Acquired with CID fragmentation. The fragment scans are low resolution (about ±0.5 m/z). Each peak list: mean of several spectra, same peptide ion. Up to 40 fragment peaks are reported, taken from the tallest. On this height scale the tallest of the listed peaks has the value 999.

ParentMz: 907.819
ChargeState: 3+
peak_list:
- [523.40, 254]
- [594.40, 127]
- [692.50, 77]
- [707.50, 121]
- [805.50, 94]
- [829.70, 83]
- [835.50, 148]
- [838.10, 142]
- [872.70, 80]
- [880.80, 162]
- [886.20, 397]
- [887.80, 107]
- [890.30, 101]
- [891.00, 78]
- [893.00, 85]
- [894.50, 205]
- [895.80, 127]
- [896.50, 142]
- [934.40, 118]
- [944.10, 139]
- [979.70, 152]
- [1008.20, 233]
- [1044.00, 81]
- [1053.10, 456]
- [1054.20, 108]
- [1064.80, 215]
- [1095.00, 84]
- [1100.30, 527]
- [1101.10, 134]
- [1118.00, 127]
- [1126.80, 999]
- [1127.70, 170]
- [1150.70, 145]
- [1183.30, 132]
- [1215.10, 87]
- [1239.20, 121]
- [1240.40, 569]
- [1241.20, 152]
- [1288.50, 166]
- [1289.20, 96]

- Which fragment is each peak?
  y4 = 523.40, y5 = 594.40, y12^2 = 692.50, y6 = 707.50, y14^2 = 805.50, y7 = 835.50, b14^2 = 838.10, b15^2 = 894.50, y8 = 934.40, b16^2 = 944.10, y17^2 = 979.70, b17^2 = 1008.20, y18^2 = 1053.10, b18^2 = 1064.80, b19^2 = 1100.30, y19^2 = 1126.80, b20^2 = 1150.70, y20^2 = 1183.30, b21^2 = 1215.10, y21^2 = 1240.40, b22^2 = 1288.50

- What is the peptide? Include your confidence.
  1. IENIFFNYALLHQALVQIATQM[Oxidation]K (almost certain, 99%)

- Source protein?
  ERO1-like protein 1 (ero11, O74401), residues 263 to 285.